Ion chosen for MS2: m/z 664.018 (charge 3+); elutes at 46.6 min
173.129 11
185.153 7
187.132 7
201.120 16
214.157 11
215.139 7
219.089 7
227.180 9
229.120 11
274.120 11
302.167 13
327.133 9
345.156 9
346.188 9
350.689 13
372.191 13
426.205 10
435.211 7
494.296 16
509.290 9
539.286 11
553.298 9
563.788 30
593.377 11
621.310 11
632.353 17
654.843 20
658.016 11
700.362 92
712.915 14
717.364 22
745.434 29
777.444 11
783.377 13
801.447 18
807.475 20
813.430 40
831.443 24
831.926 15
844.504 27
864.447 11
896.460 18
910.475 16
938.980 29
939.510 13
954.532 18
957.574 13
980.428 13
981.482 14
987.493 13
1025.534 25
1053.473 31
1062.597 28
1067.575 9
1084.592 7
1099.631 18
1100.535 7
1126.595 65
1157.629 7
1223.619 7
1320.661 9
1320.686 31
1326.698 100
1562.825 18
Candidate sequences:
#1 LGGTVELPC(+57.02)HLLPPTTER (90%)
Modified residues: carbamidomethylation on C9
Monoisotopic mass: 1989.0353 Da
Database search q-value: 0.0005
Ions assigned: 350.689: y6 2+, 539.286: b6-H2O, 658.016: prec-H2O 3+, 700.362: y6, 831.443: y14 2+, 910.475: y16 2+, 938.980: y17 2+, 1223.619: y10, 1320.661: y11, 1562.825: y13

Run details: Digest: trypsin.